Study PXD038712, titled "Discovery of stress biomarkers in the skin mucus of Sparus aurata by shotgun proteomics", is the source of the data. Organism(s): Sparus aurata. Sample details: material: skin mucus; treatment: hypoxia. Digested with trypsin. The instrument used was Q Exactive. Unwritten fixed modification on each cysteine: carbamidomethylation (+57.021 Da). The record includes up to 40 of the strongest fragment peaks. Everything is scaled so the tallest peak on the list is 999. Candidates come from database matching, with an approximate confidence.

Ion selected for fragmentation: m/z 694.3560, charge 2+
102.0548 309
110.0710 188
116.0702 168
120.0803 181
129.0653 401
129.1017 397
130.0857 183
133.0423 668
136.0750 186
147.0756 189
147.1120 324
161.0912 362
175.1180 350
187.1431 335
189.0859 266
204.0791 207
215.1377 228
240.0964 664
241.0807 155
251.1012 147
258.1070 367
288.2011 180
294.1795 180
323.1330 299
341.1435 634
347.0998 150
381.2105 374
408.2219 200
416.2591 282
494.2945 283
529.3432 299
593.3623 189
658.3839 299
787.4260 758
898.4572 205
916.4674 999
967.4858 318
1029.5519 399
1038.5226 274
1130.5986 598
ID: EQTLEEEIQLR
Posterior probability: 99%
Molecular formula: C58H98N16O23
Error: -1.2 ppm
Cleavages seen: 9 of 10
Protein: Myosin tail domain-containing protein (LOC115593208, A0A671VLB5)
Protein positions: 818-828
Species: Sparus aurata
Order not shown by the fragments: E1-Q2
Fragment assignments:
102.0548 309 a1
110.0710 188 unknown
116.0702 168 unknown
120.0803 181 unknown
129.0653 401 unknown
129.1017 397 unknown
130.0857 183 unknown
133.0423 668 unknown
136.0750 186 unknown
147.0756 189 unknown
147.1120 324 unknown
161.0912 362 unknown
175.1180 350 y1
187.1431 335 int(TL-CO)
189.0859 266 unknown
204.0791 207 unknown
215.1377 228 int(TL)
240.0964 664 b2-H2O
241.0807 155 b2-NH3
251.1012 147 unknown
258.1070 367 b2
288.2011 180 y2
294.1795 180 unknown
323.1330 299 unknown
341.1435 634 b3-H2O
347.0998 150 unknown
381.2105 374 unknown
408.2219 200 unknown
416.2591 282 y3
494.2945 283 unknown
529.3432 299 y4
593.3623 189 unknown
658.3839 299 y5
787.4260 758 y6
898.4572 205 y7-H2O
916.4674 999 y7
967.4858 318 unknown
1029.5519 399 y8
1038.5226 274 unknown
1130.5986 598 y9